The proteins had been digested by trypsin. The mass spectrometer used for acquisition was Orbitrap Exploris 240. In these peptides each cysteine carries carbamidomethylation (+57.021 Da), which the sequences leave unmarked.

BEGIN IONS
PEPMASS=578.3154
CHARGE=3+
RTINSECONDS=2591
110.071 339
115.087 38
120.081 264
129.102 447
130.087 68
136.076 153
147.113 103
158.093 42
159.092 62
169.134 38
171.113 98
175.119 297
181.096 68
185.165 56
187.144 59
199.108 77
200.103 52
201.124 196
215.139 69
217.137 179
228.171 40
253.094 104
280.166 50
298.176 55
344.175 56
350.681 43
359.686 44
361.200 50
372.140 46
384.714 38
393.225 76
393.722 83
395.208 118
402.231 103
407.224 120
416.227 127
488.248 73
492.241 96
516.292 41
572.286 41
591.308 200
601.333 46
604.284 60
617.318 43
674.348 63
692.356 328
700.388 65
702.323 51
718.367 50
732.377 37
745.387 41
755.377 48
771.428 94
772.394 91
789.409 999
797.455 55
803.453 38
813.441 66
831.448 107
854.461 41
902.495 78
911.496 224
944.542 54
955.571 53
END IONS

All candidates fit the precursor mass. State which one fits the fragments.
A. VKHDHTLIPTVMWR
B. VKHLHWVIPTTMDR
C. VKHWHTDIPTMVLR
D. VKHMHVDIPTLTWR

VKHDHTLIPTVMWR, option A.

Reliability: 98%
Interpreted peaks: 175.119 [y1], 361.200 [y2], 492.241 [y3], 591.308 [y4], 692.356 [y5], 789.409 [y6], 395.208 [y6²⁺], 902.495 [y7], 228.171 [b2], 617.318 [b5], 718.367 [b6], 359.686 [b6²⁺], 831.448 [b7], 416.227 [b7²⁺], 944.542 [b8], 158.093 [y1-NH3], 344.175 [y2-NH3], 674.348 [y5-H2O], 350.681 [b6-H2O²⁺], 813.441 [b7-H2O], 407.224 [b7-H2O²⁺], 803.453 [a7], 171.113 [int PT-CO], 181.096 [int PT-H2O], 187.144 [int TL-CO], 199.108 [int PT], 201.124 [int TV], 215.139 [int TL], 253.094 [int HD], 280.166 [int PTV-H2O], 298.176 [int PTV], 110.071 [imm H], 159.092 [imm W]